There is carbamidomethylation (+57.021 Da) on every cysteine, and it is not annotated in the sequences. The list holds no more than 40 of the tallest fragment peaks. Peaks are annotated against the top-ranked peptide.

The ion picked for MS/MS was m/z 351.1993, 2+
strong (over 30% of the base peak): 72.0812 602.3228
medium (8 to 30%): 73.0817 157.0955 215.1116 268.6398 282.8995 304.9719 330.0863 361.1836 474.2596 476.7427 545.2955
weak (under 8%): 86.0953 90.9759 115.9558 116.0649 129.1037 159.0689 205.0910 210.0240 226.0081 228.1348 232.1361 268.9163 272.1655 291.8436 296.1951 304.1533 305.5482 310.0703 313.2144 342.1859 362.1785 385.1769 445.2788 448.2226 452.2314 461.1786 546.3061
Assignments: y2 +GR 232.1361, y3 +E 361.1836, y4 +L 474.2596, y5 +A 545.2955, y6 +G 602.3228, b2 +VG 157.0955, b3 +A 228.1348, y2-NH3 215.1116, a2 129.1037, precursor-H2O++ 342.1859, imm. V 72.0812, imm. L/I 86.0953
Matches:
#1 VGALEGR (prob. 0.99)
Elemental formula: C29H52N10O10; Calculated monoisotopic mass: 700.3868 Da; Precursor mass error: -3.9 ppm; Intensity explained: 59%; Cleavages seen: 5 of 6; From protein: DNA-directed RNA polymerase subunit beta (rpoB', I3R1G1); Order taken from the database: G6-R7

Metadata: The sample originates from Haloferax mediterranei ATCC 33500. Membrane pellet solubilised with Triton X-100, enriched by DEAE-Sepharose then Q-Sepharose; TCA precipitation, reduction, alkylation, trypsin in-solution digestion, C18 desalting; Agilent 1290 LC with AdvanceBio peptide mapping column, 6550 QTOF, positive ESI, Auto MS/MS top 20. Conditions of this sample: strain: R-4 (ATCC 33500); material: membrane fraction (detergent micelles); genotype: wild type; treatment: anaerobic with 50 mM nitrate (denitrifying); time: 6 days anaerobic incubation; medium: 20% salt water with 0.5% yeast extract; extract: Triton X-100 solubilised membrane proteins; method: reversed-phase peptide LC, positive ESI QTOF, Auto MS/MS. Protein digestion was performed with trypsin. MS2 fragmentation method: CID.